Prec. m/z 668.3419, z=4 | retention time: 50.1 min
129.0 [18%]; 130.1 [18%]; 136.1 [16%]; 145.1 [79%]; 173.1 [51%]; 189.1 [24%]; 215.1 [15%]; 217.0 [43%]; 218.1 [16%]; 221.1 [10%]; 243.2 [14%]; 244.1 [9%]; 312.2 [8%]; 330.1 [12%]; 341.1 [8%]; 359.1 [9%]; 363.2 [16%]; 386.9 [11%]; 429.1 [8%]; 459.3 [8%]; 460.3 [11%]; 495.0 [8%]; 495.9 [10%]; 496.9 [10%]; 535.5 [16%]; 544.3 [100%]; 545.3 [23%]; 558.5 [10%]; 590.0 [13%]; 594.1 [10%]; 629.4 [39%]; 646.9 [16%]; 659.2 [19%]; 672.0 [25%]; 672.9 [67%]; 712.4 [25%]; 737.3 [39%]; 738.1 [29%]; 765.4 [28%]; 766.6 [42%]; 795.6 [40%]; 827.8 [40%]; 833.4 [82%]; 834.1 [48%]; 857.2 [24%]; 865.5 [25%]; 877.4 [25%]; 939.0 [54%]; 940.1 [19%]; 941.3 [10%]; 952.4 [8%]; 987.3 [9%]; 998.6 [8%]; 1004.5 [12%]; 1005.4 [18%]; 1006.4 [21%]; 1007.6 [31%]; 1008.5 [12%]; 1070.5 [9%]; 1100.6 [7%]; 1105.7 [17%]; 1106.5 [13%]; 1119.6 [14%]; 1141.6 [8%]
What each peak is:
y7++ 386.9
y8++ 460.3
y9++ 495.9
y10++ 544.3
y12++ 629.4
y13++ 672.9
y14++ 737.3
y15++ 765.4
y17++ 865.5
y18++ 939.0
y19++ 1007.6
y21++ 1105.7
y22+++ 766.6
y23+++ 795.6
b2+ 173.1
b11+ 1141.6
y19-H2O++ 998.6
a2+ 145.1
b22++ or y10-NH3+ 1070.5
Assignment: TANSSPVHFAEGQSGLPAFSPGRLSR
Estimated probability: 99%
Not ruled out: nothing close
Modified residues: none; Calculated monoisotopic mass: 2669.3310 Da; Precursor error: +2.8 ppm; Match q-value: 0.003; Species: Mus musculus

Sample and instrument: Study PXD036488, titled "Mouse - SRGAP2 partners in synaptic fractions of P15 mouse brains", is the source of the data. Source organism: Mus musculus. Sample conditions: strain: Swiss; material: brain synaptic membrane fraction; time: postnatal day 15; extract: co-immunoprecipitation, on-bead tryptic digest. Proteins were cut into peptides with trypsin. Spectra were acquired by HCD fragmentation; the instrument was Orbitrap Fusion. Expect fragment mass errors of up to 0.5 m/z.